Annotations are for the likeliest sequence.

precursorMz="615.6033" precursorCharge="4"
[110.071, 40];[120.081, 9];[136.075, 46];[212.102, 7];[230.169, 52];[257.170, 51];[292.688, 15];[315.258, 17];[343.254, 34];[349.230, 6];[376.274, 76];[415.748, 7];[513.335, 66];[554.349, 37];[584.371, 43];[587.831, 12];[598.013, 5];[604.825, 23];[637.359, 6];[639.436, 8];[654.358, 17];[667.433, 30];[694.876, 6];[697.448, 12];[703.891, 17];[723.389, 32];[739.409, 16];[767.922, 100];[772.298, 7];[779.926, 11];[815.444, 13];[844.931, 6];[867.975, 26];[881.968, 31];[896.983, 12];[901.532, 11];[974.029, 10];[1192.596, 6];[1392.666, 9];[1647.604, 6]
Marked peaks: none made
Proposed sequence: no peptide assigned
Observed mass: 2458.384 Da

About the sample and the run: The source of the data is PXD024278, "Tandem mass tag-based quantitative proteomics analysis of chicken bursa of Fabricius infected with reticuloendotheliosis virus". The sample comes from Gallus gallus. Experimental condition: strain: specific-pathogen-free chicken; material: bursa of Fabricius; fraction: 5. Protein digestion was performed with trypsin. MS instrument: Q Exactive Plus | fragmentation: HCD.